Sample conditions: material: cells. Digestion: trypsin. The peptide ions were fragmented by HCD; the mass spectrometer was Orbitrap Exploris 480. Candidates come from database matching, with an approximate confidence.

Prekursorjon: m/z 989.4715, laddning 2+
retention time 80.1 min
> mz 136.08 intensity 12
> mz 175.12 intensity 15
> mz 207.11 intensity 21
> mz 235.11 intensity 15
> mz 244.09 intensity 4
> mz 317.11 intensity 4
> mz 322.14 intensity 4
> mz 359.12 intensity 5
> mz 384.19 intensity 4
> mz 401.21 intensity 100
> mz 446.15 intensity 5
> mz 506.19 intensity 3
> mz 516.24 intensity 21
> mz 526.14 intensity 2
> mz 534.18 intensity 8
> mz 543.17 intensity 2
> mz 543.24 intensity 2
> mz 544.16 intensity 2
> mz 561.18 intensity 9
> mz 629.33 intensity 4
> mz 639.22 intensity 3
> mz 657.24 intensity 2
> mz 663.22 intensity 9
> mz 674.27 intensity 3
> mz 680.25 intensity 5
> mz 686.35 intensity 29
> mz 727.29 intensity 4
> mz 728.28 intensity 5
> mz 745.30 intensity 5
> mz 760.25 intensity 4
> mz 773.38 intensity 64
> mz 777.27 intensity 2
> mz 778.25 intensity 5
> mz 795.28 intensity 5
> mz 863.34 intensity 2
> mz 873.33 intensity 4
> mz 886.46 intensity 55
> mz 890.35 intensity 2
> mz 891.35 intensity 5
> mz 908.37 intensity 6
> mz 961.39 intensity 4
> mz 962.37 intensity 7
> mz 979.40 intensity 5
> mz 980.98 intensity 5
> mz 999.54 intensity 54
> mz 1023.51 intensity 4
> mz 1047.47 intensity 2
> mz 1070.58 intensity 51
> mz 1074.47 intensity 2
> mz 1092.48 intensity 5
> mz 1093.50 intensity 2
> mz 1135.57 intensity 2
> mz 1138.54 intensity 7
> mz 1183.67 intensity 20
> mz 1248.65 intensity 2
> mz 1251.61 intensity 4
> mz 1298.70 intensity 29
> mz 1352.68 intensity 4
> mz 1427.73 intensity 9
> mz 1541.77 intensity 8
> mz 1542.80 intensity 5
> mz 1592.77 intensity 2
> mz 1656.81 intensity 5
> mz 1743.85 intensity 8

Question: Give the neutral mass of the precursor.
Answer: Multiplying (m/z − 1.00728) by 2 gives a neutral mass of 1976.928 Da.

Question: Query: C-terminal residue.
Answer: It is arginine (R).

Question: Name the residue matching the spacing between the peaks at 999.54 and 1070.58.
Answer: That is a gap of 71.04, so it matches alanine (A) (residue mass 71.04).

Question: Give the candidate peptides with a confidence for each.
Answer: AYSDNEDLALLSGIDPER
Probability correct: 99%
Alternatives: nothing close

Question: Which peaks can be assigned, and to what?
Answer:
- immonium Y, 136.08
- y1, 175.12
- a2, 207.11
- b2, 235.11
- int. NE, 244.09
- int. SDN, 317.11
- b3, 322.14
- int. DNE, 359.12
- y3-NH3, 384.19
- y3, 401.21
- int. SDNE, 446.15
- y4, 516.24
- b5-NH3, 534.18
- y5, 629.33
- b6-NH3, 663.22
- b6, 680.25
- y6, 686.35
- y7, 773.38
- b7-H2O, 777.27
- b7-NH3, 778.25
- b7, 795.28
- y8, 886.46
- b8-H2O, 890.35
- b8-NH3, 891.35
- b8, 908.37
- b9-H2O, 961.39
- b9-NH3, 962.37
- b9, 979.40
- y9, 999.54
- y10, 1070.58
- b10-H2O, 1074.47
- b10, 1092.48
- y11, 1183.67
- y12, 1298.70
- y13, 1427.73
- y14, 1541.77
- y15, 1656.81
- y16, 1743.85

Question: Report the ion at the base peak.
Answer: That peak, m/z 401.21, is y3: the last 3 residues (PER), charge 1+.

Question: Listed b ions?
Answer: b2, b3, b6, b7, b8, b9 and b10.

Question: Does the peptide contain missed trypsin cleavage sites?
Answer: Zero.